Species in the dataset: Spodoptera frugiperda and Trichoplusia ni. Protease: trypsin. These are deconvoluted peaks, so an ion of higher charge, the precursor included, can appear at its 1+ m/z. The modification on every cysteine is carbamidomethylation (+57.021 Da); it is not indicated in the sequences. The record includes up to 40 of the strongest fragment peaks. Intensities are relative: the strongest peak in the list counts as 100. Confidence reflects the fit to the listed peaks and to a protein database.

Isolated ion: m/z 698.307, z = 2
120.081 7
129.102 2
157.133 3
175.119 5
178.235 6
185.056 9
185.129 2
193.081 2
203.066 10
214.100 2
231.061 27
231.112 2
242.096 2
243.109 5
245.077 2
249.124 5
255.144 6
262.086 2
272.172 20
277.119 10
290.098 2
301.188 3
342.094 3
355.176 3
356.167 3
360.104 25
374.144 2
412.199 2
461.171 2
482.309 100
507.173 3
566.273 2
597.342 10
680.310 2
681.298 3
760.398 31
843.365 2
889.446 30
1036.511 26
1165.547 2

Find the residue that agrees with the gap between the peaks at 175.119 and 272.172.
Gap of 97.053 observed, consistent with residue mass 97.053 for proline (P).

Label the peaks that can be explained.
y1 +R: 175.119
y2 +P: 272.172
y4 +PI: 482.309
y5 +D: 597.342
y6 +Y: 760.398
y7 +E: 889.446
y8 +F: 1036.511
y9 +E: 1165.547
b2 +DD: 231.061
b3 +E: 360.104
b4 +F: 507.173
y2-NH3: 255.144
b3-H2O: 342.094
a2: 203.066
internal DE: 245.077
internal EF-CO: 249.124
internal EF: 277.119
imm. F: 120.081

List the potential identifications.
DDEFEYDPIPR, probability 0.99

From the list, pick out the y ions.
y1, y2, y4, y5, y6, y7, y8 and y9.

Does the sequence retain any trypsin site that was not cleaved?
No.